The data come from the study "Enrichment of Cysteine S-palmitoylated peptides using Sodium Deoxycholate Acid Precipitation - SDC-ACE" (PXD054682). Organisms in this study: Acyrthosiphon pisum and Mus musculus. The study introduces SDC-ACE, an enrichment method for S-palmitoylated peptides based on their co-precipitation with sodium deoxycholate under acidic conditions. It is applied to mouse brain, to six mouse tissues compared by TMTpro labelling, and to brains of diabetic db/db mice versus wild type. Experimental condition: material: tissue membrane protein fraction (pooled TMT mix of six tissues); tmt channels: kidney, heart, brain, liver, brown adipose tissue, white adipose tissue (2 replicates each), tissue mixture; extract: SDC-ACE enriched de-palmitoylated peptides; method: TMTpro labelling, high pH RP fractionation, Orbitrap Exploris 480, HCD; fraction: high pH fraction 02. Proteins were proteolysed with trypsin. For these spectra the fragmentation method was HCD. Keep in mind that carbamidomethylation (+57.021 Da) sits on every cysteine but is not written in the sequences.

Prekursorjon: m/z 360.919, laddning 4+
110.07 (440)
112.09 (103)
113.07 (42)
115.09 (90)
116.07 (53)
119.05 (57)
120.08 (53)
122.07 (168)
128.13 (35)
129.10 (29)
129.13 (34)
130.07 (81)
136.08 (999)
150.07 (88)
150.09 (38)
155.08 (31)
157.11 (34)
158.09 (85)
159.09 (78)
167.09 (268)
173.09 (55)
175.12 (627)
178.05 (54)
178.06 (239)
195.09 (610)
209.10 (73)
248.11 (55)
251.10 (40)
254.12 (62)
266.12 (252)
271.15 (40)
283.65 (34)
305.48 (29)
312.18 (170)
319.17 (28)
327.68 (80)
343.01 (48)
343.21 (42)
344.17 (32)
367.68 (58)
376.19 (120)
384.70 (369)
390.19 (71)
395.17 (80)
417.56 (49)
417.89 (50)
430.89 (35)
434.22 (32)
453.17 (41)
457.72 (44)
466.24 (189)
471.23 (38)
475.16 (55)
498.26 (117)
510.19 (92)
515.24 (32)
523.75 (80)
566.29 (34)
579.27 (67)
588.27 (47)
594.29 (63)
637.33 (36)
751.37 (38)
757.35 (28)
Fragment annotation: y1 +R at 175.12, y2 +H at 312.18, y3 +W at 498.26, y4++ +R at 327.68, y5++ +N at 384.70, y6++ +Y at 466.24, y7++ +D at 523.75, y8++ +E at 588.27, b2 +GH at 195.09, b3 +A at 266.12, b4 +E at 395.17, b5 +D at 510.19, y1-H2O at 157.11, y1-NH3 at 158.09, y4-NH3 at 637.33, y4-NH3++ at 319.17, y5-NH3 at 751.37, y5-NH3++ at 376.19, y6-NH3++ at 457.72, y7-NH3++ at 515.24, y8-H2O++ at 579.27, b3-H2O at 248.11, a2 at 167.09, int(HA) at 209.10, int(NR) at 271.15, int(YNR) at 434.22, int(HAED) at 453.17, int(NRWH) at 594.29, immonium H at 110.07, immonium R-NH3 at 112.09, immonium Y at 136.08, immonium W at 159.09
What it could be:
#1 GHAEDYNRWHR: 0.99
Monoisotopic mass: 1439.6443 Da; Intensity explained: 74%; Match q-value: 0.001; Protein match: Choline dehydrogenase, mitochondrial (Chdh, Q8BJ64); Position in protein: 144-154; Residues the ladder does not order: G1-H2